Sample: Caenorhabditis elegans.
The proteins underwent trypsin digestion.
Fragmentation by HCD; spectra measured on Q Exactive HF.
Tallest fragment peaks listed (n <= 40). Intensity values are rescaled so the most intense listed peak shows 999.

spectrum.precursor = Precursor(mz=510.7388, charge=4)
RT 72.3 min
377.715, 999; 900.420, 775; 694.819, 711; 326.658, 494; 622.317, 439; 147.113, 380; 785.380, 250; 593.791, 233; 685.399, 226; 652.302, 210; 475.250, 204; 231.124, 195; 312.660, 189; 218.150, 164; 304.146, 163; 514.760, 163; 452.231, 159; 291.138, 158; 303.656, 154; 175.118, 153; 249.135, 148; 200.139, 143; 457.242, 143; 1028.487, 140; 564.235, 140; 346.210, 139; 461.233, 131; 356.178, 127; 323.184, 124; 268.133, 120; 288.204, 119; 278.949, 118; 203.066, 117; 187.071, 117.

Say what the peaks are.
147.113 (y1 +K); 218.150 (y2 +A); 346.210 (y3 +Q); 475.250 (y4 +E); 622.317 (y5 +F); 785.380 (y6 +Y); 900.420 (y7 +D); 1028.487 (y8 +K); 514.760 (y8++); 593.791 (y10++ +SA); 694.819 (y12++ +SD); 323.184 (b3 +KHG); 452.231 (b4 +E); 291.138 (b5++ +E); 652.302 (b6 +A); 326.658 (b6++); 200.139 (y2-H2O); 457.242 (y4-H2O); 249.135 (b2-NH3); 564.235 (b5-NH3); 187.071 (int GE); 203.066 (int SD)

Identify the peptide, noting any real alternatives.
KHGEEASDSAKDYFEQAK
P(correct): 99%

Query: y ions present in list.
y1, y2, y3, y4, y5, y6, y7, y8, y10 and y12.

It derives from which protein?
Plant Late Embryo Abundant (LEA) related (lea-1, H2FLL1), residues 1077 to 1094.

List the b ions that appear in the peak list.
b3, b4, b5 and b6.